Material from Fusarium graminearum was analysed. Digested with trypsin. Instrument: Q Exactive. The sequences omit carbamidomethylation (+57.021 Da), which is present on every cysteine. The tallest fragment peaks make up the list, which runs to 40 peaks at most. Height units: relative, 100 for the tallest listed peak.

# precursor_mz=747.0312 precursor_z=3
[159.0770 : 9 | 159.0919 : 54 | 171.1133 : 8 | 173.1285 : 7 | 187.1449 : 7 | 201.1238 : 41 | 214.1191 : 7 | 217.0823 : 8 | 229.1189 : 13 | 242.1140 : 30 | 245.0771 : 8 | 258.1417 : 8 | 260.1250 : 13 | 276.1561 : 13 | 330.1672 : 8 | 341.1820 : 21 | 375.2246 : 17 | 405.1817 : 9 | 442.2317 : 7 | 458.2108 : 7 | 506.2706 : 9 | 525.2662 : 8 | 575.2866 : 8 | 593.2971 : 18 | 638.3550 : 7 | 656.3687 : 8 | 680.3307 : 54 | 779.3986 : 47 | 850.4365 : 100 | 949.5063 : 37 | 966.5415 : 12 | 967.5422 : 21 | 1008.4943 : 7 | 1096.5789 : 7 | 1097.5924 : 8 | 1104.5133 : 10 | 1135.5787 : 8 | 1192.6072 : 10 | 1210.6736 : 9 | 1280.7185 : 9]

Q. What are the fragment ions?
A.
276.1561 → y2+ +EK
375.2246 → y3+ +V
506.2706 → y4+ +M
593.2971 → y5+ +S
680.3307 → y6+ +S
779.3986 → y7+ +V
850.4365 → y8+ +A
949.5063 → y9+ +V
1135.5787 → y10+ +W
1192.6072 → y11+ +G
159.0770 → b2+ +SA
260.1250 → b3+ +T
1104.5133 → b11+
575.2866 → y5-H2O+
242.1140 → b3-H2O+
341.1820 → b4-H2O+
442.2317 → b5-H2O+
656.3687 → b7-H2O+
171.1133 → internal VA
173.1285 → internal TV-CO
201.1238 → internal TV
217.0823 → internal DE-CO
229.1189 → internal LD
245.0771 → internal DE
330.1672 → internal TLD
405.1817 → internal VSSM
159.0919 → immonium W

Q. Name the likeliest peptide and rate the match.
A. SATVTTLDEEGWVAVSSMVEK
ID confidence: very high

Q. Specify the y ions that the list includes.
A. y2, y3, y4, y5, y6, y7, y8, y9, y10 and y11.

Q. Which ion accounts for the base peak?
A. The peak at m/z 850.4365 is y8+: the last 8 residues (AVSSMVEK), charge 1+.

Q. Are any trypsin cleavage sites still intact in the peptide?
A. Missed cleavages: none.

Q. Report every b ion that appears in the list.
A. b2, b3 and b11.